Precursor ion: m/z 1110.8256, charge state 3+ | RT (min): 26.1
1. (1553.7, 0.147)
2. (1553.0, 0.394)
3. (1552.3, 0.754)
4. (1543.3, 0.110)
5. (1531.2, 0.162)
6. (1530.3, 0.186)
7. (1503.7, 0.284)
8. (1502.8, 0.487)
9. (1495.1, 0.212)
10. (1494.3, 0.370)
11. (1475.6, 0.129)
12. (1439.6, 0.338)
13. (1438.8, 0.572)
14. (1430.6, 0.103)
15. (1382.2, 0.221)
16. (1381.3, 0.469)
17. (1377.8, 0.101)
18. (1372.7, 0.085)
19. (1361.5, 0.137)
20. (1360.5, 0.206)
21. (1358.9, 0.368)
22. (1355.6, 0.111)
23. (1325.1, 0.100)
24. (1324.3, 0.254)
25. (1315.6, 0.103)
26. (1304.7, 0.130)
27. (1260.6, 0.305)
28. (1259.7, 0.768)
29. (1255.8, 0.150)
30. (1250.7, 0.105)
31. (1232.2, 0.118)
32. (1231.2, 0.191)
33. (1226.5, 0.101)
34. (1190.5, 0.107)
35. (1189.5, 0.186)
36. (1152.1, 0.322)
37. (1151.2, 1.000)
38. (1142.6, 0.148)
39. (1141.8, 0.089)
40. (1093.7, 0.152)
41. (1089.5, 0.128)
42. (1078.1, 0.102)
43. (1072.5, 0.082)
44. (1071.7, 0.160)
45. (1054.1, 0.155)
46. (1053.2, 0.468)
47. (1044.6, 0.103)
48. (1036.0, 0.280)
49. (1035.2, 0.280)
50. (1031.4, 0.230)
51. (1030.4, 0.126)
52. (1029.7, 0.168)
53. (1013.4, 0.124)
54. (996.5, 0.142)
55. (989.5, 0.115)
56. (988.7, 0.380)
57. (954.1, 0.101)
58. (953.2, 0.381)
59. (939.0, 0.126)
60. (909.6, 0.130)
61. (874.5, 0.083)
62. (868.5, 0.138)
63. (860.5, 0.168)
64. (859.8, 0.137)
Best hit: VQVQDNEGC(+57.02)PVEASVKDNGN(+0.98)GTYSC(+57.02)SYVPR (prob. 0.80); alternatively VQVQDNEGC(+57.02)PVEASVKDN(+0.98)GNGTYSC(+57.02)SYVPR (prob. 0.15)
Localization is not certain.
Fragment matches, assuming the first: 1151.2 -> y21++, 1259.7 -> y23++, 1552.3 -> y28++, 1438.8 -> y26++, 1502.8 -> y27++, 1381.3 -> y25++, 1053.2 -> y19++, 953.2 -> y17++, 988.7 -> y18++, 1324.3 -> y24++, 1031.4 -> y8, 1231.2 -> y22++, 1189.5 -> y10, 1530.3 -> b28++, 1071.7 -> b20++, 868.5 -> y7, 859.8 -> y15++, 1304.7 -> y11, 909.6 -> y16++, 1475.6 -> y13, 1030.4 -> b9, 1013.4 -> b9-NH3 or y8-H2O, 1355.6 -> b12 or b25++, 1190.5 -> y10 isotope, 1226.5 -> b11

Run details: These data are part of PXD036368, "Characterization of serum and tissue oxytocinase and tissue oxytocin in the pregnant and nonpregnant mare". Organism(s): Equus caballus. Digestion protease: trypsin. Note that the instrument was Orbitrap Fusion. Low-resolution MS/MS; allow 0.5 m/z on fragment masses.